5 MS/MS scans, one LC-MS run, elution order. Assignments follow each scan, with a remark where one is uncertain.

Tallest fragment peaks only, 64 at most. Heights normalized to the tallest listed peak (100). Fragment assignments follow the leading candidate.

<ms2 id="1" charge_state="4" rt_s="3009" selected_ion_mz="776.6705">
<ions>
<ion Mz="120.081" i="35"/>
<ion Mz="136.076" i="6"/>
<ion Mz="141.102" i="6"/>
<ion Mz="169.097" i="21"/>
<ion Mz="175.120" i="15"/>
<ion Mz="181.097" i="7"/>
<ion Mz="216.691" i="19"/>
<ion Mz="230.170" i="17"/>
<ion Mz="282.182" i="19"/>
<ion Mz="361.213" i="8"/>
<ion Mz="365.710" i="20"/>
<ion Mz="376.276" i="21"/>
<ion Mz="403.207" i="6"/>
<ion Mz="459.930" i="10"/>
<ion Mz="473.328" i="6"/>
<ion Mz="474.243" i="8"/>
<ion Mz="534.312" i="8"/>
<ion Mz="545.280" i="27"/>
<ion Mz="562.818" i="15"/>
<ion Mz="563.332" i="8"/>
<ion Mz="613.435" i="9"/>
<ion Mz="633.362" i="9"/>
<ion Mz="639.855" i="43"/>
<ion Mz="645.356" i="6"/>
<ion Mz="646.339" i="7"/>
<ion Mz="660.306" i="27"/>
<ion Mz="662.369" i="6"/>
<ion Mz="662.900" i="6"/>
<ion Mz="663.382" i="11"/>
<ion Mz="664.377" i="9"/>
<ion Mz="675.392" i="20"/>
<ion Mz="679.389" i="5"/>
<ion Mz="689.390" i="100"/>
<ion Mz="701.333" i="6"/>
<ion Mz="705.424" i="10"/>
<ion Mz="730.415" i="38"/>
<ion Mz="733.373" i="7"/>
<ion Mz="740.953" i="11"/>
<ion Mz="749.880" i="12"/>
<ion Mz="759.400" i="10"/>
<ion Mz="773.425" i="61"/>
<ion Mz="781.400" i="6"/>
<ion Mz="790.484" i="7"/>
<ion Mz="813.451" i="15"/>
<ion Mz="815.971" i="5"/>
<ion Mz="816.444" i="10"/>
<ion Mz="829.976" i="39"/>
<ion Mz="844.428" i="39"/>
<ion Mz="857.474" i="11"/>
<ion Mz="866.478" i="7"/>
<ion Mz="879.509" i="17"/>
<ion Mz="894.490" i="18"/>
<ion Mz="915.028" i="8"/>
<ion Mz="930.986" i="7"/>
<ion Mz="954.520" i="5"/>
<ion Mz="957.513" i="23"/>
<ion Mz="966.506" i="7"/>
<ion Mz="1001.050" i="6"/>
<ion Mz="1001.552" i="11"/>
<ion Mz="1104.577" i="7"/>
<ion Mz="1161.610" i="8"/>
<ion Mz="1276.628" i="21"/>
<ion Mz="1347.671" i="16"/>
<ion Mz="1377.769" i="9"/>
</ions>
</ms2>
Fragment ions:
  376.28 y1 +K(tmt)
  633.36 y3 +PC(cam)
  730.42 y4 +P
  365.71 y4 2+
  1161.61 y19 2+
  781.40 b5
  894.49 b6 +L
  816.44 b13 2+
  957.51 y6-NH3
  120.08 immonium F
  230.17 cleaved tag
Candidate sequences:
  (tmt)-LDGHELPPPIAFDVEAPTMLPPC(cam)K(tmt) at M+1, likely

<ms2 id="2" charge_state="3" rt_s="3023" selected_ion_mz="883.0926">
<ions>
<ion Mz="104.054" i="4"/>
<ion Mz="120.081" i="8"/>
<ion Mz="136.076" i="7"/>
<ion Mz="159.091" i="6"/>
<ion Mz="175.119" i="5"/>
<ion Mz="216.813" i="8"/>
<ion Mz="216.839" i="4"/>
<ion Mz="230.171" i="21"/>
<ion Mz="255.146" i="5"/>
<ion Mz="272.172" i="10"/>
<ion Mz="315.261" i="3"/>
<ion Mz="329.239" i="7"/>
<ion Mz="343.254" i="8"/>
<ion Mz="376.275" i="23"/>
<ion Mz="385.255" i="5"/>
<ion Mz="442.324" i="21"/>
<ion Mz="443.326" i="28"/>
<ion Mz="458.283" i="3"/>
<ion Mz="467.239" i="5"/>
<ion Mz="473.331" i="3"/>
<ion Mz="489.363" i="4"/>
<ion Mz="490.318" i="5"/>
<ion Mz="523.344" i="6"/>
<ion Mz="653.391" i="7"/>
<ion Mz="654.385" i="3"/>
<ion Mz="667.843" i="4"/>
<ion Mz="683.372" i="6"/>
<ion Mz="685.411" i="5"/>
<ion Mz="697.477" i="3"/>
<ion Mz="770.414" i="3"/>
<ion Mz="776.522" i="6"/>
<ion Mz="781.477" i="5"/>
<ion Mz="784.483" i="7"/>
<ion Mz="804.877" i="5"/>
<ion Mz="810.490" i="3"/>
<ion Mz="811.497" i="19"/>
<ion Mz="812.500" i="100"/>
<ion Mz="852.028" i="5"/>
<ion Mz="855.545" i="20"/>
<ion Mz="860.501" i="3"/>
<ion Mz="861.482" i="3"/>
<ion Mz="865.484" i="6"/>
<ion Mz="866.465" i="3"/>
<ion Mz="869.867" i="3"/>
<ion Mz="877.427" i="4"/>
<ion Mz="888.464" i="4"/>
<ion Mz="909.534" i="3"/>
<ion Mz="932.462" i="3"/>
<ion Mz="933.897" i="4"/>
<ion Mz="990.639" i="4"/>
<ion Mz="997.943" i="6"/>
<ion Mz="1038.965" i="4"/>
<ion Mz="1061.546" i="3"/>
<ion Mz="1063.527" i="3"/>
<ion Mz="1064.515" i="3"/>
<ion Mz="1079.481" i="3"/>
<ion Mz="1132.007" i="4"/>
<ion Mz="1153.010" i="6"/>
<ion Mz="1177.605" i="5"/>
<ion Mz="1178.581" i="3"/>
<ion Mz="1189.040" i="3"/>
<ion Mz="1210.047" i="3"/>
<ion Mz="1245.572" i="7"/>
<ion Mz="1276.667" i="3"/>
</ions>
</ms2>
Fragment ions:
  175.12 y1 +R
  272.17 y2 +P
  385.26 y3 +I
  781.48 y6 +PLW
  909.53 y7 +Q
  804.88 y13 2+
  997.94 y16 2+ +PC(cam)E
  1079.48 y17 2+ +Y
  1153.01 y18 2+ +F
  343.25 b1 +(tmt)-L
  490.32 b2 +F
  653.39 b3 +Y
  255.15 y2-NH3
  315.26 a1
  877.43 precursor-NH3 3+
  120.08 immonium F
  136.08 immonium Y
  159.09 immonium W
  230.17 cleaved tag
Candidate sequences:
  (tmt)-LFYPC(cam)EASETC(cam)EQPLWIPR with a sodium ion in place of a proton (+21.982 Da) (unlocalised), probable
Organism: Rattus norvegicus

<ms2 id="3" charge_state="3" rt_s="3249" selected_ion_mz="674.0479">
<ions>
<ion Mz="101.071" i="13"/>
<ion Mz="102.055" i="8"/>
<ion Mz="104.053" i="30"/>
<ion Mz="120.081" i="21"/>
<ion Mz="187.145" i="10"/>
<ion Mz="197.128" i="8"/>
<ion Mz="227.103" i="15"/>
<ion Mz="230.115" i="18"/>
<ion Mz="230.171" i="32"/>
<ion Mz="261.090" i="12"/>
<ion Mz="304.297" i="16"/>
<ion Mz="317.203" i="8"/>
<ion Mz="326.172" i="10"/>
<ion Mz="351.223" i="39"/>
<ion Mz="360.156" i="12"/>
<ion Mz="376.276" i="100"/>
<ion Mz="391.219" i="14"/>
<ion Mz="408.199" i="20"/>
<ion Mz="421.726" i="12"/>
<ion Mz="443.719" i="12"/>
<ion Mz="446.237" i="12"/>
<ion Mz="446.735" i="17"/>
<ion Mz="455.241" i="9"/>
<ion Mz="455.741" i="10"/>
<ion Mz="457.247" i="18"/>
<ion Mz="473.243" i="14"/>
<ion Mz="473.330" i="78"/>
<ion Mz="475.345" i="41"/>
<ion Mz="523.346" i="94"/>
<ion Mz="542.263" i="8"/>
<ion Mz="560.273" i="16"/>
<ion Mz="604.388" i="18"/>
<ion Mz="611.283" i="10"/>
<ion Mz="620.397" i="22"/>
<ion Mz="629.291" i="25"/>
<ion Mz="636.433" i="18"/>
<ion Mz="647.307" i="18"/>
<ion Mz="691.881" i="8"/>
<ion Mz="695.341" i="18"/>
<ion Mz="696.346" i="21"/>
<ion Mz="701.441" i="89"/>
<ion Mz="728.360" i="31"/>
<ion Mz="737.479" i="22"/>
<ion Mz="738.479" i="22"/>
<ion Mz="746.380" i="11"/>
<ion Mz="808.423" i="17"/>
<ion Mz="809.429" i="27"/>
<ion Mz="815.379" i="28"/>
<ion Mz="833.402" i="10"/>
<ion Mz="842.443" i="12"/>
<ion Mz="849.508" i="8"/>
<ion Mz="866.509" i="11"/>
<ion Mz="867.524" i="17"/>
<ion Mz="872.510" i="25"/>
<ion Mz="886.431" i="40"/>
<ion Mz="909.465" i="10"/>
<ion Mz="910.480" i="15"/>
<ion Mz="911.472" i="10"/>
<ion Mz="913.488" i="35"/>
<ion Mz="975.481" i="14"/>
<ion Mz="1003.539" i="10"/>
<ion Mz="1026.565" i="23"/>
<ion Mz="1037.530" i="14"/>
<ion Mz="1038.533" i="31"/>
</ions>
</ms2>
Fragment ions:
  376.28 y1 +K(tmt)
  473.33 y2 +P
  620.40 y3 +F
  842.44 b6
  913.49 b7 +A
  1026.57 b8 +L
  102.06 immonium E
  104.05 immonium M
  120.08 immonium F
  230.17 cleaved tag
Candidate sequences:
  (tmt)-GPLSEEALMELFPK(tmt) at M+1, probable
Elemental formula: C87[13C]8H153N17[15N]2O26S | Explained intensity: 25%

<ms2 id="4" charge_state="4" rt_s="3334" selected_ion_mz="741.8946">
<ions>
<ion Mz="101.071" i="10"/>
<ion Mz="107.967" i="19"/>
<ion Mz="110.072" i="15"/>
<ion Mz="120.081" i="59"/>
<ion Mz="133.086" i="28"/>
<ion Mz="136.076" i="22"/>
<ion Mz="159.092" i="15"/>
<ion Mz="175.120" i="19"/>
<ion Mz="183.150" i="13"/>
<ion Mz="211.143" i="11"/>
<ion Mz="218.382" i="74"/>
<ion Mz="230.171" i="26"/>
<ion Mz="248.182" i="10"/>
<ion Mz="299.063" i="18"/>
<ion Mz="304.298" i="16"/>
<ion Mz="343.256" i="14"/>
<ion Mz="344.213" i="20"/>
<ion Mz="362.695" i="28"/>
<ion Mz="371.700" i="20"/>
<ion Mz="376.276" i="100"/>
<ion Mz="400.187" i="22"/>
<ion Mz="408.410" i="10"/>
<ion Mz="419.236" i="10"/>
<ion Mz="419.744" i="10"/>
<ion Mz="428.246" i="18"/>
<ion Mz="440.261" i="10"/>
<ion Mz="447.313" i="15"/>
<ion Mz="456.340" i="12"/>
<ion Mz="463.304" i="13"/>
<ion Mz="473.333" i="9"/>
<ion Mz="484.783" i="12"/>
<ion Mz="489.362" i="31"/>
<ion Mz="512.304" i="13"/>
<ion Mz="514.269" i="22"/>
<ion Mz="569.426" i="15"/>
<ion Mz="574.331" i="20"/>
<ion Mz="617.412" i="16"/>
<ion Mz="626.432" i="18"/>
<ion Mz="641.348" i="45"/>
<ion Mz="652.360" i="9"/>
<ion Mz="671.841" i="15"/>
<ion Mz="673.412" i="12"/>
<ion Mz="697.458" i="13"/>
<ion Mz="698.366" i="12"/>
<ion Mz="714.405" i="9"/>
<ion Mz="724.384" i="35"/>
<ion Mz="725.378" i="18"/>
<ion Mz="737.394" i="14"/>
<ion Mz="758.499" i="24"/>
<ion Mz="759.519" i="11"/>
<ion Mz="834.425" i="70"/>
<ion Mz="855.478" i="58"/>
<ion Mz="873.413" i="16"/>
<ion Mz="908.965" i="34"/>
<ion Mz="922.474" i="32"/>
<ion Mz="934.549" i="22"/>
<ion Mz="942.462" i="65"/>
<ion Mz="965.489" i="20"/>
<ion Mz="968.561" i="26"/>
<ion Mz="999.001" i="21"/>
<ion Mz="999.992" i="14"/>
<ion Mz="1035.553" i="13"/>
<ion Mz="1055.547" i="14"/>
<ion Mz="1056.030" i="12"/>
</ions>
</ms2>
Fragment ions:
  175.12 y1 +R
  574.33 y5
  737.39 y6 +Y
  922.47 y8 +GQ
  1035.55 y9 +L
  671.84 y12 2+ +GD(na)L
  834.43 y15 2+ +PLD
  942.46 y17 2+ +SE
  999.00 y18 2+ +L
  1055.55 y19 2+ +L
  344.21 b1 +(tmt)-N
  512.30 b3 +PA
  641.35 b4 +E
  855.48 b6 +TL
  968.56 b7 +L
  724.38 b5-H2O
  101.07 immonium Q
  136.08 immonium Y
  230.17 cleaved tag
Candidate sequences:
  (tmt)-NPAETLLLSEPLDGDLLGQYSQLAR and a sodium ion in place of a proton (+21.982 Da), position not fixed by the fragments, probable
Organism: Rattus norvegicus

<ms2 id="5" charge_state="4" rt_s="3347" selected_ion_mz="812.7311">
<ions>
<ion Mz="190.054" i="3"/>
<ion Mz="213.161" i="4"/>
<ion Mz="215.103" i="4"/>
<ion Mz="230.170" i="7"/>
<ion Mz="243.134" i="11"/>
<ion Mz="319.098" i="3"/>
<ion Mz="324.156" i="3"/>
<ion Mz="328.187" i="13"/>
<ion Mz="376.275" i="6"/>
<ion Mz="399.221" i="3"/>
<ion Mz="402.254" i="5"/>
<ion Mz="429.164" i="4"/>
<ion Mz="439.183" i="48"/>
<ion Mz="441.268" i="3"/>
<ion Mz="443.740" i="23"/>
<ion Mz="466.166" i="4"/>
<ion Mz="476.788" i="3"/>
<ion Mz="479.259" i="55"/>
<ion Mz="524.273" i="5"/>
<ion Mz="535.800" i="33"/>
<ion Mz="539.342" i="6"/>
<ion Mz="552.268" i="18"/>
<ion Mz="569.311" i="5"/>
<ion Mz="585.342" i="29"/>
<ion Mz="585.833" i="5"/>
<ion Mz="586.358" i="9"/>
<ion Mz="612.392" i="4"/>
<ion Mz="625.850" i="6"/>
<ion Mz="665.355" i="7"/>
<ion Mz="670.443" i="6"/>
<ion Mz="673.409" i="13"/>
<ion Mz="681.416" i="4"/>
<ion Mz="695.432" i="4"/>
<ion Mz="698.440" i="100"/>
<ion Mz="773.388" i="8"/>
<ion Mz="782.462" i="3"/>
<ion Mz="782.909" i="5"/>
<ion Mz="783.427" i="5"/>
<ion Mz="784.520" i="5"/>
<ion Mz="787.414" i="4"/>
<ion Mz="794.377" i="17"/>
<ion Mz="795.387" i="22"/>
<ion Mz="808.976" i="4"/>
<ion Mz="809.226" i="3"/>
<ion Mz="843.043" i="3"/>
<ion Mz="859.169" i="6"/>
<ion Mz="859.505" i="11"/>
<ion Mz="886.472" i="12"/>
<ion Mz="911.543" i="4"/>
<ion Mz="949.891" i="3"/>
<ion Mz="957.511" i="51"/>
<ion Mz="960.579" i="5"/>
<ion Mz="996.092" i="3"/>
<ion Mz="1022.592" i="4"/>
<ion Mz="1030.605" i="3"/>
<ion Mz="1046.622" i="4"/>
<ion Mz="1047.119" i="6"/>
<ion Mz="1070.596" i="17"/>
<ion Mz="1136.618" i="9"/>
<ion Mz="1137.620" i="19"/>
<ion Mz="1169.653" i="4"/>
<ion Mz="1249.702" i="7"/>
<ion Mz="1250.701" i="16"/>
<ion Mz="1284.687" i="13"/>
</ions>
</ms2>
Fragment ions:
  376.28 y1 +K(tmt)
  673.41 y4 +PEA
  960.58 y13 2+
  996.09 y14 2+ +A
  1046.62 y15 2+ +T
  402.25 b2 +(tmt)-AT
  612.39 b4 +PL
  681.42 b5-H2O
  230.17 cleaved tag
  1047.12 y15 2+ isotope
Candidate sequences:
  (tmt)-ATPLSLC(cam)ALTAVDQSVLLLK(tmt)PEAK(tmt), carrying a sodium ion in place of a proton (+21.982 Da) at an undetermined site, possible

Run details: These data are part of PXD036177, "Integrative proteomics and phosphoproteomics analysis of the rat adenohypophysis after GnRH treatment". The material is from Rattus norvegicus. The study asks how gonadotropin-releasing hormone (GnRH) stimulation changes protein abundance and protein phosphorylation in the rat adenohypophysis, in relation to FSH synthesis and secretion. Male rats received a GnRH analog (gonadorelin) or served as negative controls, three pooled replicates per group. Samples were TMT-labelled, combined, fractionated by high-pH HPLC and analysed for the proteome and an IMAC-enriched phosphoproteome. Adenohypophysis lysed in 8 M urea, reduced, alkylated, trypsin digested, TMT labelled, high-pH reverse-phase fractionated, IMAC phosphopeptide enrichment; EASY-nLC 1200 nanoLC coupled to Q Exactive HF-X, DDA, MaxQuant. Proteolysis: trypsin. Fragmented by HCD.